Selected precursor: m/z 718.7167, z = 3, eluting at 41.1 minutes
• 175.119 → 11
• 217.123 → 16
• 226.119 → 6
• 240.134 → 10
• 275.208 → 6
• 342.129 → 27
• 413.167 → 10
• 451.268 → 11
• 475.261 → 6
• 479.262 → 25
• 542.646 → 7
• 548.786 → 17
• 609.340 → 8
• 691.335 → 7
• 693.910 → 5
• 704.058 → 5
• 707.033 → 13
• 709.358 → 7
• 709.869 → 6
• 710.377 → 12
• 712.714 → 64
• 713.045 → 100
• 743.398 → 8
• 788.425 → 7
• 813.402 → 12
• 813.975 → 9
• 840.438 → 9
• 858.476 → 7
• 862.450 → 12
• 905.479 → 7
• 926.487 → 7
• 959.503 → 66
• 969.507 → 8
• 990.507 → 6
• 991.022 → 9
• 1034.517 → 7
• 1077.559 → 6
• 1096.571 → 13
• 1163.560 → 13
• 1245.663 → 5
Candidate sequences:
  QAEAERARQVQVALETAQR [60%]
Neutral mass: 2153.128 Da
Identified fragments:
y1: 175.119
y4: 475.261
y7: 788.425
y16^3: 609.340
b15^2: 840.438
b17^2: 926.487
b18^2: 990.507
y17-17^2: 969.507
b13-18^2: 710.377
precursor-18^3: 712.714
precursor-17^3: 713.045
Probable co-eluting peptide: DLLHPSLEEEKK (2+, m/z 719.38): y2 275.208, b4 479.262, y7 862.450, y8 959.503, b9 1034.517, b10 1163.560

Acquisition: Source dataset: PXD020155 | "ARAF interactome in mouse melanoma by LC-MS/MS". Sample species: Mus musculus. The sample: strain: NRAS-mutated mouse melanoma cells; material: cultured melanoma cells; medium: HAM F-12 with 10% fetal bovine serum; extract: anti-ARAF immunoprecipitation, on-bead tryptic digest. The proteins underwent trypsin digestion. Acquired on Q Exactive HF-X with HCD.